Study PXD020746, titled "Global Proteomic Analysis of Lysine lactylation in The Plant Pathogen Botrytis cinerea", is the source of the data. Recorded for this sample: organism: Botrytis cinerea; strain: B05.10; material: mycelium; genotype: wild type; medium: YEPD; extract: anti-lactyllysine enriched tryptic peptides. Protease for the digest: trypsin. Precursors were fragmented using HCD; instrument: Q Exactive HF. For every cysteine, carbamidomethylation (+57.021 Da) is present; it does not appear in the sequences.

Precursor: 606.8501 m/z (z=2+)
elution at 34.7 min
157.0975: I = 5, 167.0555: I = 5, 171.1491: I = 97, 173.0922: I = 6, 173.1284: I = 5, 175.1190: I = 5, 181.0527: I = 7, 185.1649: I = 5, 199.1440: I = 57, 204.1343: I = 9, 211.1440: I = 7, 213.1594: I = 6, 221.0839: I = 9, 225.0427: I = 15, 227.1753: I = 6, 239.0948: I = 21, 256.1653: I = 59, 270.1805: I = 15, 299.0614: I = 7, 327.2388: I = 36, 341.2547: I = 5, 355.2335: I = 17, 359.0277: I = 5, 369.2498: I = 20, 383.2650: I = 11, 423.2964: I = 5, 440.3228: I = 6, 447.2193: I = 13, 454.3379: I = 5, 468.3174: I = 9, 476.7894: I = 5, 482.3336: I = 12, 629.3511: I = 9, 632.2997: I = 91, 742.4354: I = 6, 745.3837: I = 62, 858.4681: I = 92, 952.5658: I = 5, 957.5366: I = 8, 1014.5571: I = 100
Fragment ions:
157.0975  internal VG
171.1491  a2
185.1649  internal VL-CO
199.1440  b2
204.1343  y2
213.1594  internal VL
227.1753  internal LL
256.1653  b3
270.1805  internal GVL
327.2388  a4
355.2335  b4
369.2498  internal VGVL
383.2650  internal GVLL
440.3228  a5
447.2193  y4
468.3174  b5
632.2997  y6
745.3837  y7
858.4681  y8
957.5366  y9
1014.5571  y10
Call: VVGVLLGQNEGK (confidence 99%)
Modifications: none; Precursor error: -1.4 ppm; Cleavages seen: 7 of 11; Measured neutral mass: 1211.686 Da